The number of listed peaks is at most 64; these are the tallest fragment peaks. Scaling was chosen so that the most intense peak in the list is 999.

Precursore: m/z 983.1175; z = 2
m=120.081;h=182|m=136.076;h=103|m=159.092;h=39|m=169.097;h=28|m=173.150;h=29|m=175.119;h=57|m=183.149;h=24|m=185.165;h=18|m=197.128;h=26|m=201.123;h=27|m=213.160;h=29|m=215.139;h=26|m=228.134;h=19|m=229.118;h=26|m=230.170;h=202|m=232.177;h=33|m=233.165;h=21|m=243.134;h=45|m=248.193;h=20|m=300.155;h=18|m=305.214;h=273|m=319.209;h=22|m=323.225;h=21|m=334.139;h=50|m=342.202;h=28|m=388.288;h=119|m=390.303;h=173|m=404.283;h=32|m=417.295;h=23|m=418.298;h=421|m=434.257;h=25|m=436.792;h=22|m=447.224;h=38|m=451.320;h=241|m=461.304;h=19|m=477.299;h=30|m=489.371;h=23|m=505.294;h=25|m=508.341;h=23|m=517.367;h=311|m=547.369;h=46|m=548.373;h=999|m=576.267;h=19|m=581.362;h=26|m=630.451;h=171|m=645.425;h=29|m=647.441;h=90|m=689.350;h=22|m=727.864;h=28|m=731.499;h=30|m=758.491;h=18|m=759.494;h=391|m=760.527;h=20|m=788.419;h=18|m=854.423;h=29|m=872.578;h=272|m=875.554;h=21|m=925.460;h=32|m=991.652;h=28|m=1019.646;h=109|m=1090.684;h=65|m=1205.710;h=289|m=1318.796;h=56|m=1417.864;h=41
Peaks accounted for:
  120.081 immonium F
  185.165 int(VL-CO)
  197.128 int(VP)
  201.123 int(DI-CO)
  213.160 int(VL)
  215.139 int(LE-CO)
  229.118 int(DI)
  243.134 int(LE)
  300.155 int(ADI)
  305.214 cleaved tag
  334.139 int(FAD)
  342.202 int(VLE)
  390.303 a1
  418.298 b1
  447.224 int(LFAD)
  451.320 y1
  489.371 a2
  517.367 b2
  548.373 y2
  630.451 b3
  647.441 y3
  731.499 a4
  759.494 b4
  760.527 y4
  872.578 b5
  875.554 y5
  991.652 a6
  1019.646 b6
  1090.684 b7
  1205.710 b8
  1318.796 b9
  1417.864 b10
Sequence: (tmtpro)-IVLELFADIVPK(tmtpro) (prob. 0.99)
Chemical formula: C82[13C]14H159N15[15N]4O23
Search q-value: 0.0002
Taxon: Mus musculus
Order not fixed by the main ion series: none

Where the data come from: Sampled organism(s): Mus musculus. The sample: strain: C57BL/6J; material: embryonic heart ventricle; time: embryonic day 15.5; multiplexed genotypes: wild type and homozygous Actn2 p.Met228Thr (6 each). The proteins had been digested by trypsin. Acquired on Q Exactive HF.